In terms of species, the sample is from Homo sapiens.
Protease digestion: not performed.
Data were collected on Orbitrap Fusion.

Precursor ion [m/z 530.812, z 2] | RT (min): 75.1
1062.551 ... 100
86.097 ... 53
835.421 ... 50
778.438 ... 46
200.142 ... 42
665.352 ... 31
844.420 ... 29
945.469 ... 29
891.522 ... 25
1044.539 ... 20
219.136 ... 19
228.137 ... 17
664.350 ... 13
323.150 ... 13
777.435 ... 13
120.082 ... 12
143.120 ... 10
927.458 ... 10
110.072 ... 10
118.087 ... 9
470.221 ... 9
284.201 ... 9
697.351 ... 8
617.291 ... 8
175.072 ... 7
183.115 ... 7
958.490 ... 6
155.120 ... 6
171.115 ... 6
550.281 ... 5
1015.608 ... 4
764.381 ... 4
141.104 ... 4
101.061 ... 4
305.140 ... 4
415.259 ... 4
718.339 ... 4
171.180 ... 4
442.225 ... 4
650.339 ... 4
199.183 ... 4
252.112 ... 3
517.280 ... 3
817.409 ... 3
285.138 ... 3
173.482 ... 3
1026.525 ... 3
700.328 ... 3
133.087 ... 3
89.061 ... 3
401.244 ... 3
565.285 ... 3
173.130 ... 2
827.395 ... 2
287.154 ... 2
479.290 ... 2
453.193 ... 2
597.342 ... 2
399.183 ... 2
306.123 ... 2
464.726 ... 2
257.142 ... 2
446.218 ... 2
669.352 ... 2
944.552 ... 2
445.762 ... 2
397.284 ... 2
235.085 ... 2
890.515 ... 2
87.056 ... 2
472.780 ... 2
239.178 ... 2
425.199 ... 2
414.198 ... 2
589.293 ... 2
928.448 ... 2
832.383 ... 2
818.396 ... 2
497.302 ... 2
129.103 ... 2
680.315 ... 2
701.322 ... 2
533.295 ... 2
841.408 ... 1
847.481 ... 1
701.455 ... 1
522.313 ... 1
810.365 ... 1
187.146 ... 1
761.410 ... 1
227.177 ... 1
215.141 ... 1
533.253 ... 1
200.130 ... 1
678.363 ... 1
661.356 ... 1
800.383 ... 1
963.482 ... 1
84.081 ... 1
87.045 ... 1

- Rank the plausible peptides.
  GLIIFRDQV
Certainty: strong, 95%

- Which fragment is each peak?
  86.097 (Imm-L/I), 118.087 (y(1)), 120.082 (Imm-F), 143.120 (a(2)), 171.115 (b(2)), 284.201 (b(3)), 397.284 (b(4)), 445.762 (y(7)(2+)), 517.280 (y(4)), 664.350 (y(5)), 777.435 (y(6)), 890.515 (y(7))
Probably mixed in: NIANHFFTV [z=2] - 219.136 (y(2)), 228.137 (b(2)), 550.281 (b(5)), 650.339 (y(5)), 697.351 (b(6)), 764.381 (y(6)), 835.421 (y(7)), 844.420 (b(7)), 945.469 (b(8))